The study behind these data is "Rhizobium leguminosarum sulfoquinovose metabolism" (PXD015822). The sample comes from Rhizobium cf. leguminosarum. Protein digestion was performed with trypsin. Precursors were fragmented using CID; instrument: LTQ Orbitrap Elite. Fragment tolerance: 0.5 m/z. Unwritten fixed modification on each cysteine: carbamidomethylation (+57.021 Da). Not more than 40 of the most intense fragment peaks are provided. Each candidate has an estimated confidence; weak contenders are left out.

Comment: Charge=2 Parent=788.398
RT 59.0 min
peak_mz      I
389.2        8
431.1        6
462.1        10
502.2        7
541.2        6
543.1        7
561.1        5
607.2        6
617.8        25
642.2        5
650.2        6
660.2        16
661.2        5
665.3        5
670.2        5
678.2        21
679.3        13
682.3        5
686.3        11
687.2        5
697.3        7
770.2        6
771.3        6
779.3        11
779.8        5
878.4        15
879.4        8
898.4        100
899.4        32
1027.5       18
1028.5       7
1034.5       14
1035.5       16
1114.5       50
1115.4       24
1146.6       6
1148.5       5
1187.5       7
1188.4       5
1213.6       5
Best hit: AFSGVSEPDPTVLEK (0.99)
Modifications: none
Chemical formula: C70H110N16O25
Share of listed intensity explained: 66%
Order not fixed by the main ion series: A1-G4, P8-D9, P10-V12, L13-K15
Peaks accounted for: y3 = 389.2; y6 = 686.3; y8 = 898.4; y9 = 1027.5; y10 = 1114.5; y11 = 1213.6; y11++ = 607.2; b5 = 462.1; b7 = 678.2; b12 = 1187.5; b7-H2O = 660.2; a7 = 650.2; p-H2O++ = 779.3; b7-H2O isotope = 661.2; y6 isotope = 687.2; y8 isotope = 899.4; y9 isotope = 1028.5; y10 isotope = 1115.4; b12 isotope = 1188.4